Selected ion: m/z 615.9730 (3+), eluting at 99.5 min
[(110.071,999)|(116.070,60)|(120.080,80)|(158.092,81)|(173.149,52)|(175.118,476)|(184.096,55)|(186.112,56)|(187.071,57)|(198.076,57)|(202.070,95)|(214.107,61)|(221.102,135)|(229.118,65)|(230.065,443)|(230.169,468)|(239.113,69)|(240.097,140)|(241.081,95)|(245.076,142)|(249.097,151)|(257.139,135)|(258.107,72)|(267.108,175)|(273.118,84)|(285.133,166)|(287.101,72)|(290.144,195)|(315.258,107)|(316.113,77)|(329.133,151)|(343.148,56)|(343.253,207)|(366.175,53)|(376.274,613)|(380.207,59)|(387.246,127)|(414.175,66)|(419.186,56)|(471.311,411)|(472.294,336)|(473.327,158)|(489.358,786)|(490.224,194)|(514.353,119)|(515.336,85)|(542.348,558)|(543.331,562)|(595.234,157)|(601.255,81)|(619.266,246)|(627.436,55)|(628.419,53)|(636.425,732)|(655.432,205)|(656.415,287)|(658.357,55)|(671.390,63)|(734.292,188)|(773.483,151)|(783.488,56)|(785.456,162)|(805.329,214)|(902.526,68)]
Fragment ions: 543.33 -> b3, 175.12 -> y1, 230.17 -> tag ion, 472.29 -> b2, 656.42 -> b4, 619.27 -> y5, 805.33 -> y7, 343.25 -> b1, 290.14 -> y2, 490.22 -> y4, 734.29 -> y6, 785.46 -> b5, 315.26 -> a1, 515.34 -> a3, 273.12 -> y2-NH3, 601.26 -> y5-H2O, 158.09 -> y1-NH3, 316.11 -> int. ADE, 419.19 -> y3, 628.42 -> a4
Rank 1: (tmt)-IQ(deam)ALQ(deam)QQADEAEDR
Estimated confidence: medium
Next best: (tmt)-IQALQQ(deam)Q(deam)ADEAEDR [very low]
Localization is not certain.
Species: Homo sapiens
Precursor neutral mass: 1844.897 Da

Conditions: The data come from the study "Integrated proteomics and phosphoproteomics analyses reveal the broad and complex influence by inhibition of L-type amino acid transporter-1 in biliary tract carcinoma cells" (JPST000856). Organism of origin: Homo sapiens. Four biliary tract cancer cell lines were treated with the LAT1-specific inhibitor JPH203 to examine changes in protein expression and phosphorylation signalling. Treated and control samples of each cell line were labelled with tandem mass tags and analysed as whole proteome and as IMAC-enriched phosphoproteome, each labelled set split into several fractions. Digestion enzyme: trypsin. Spectra from Q Exactive.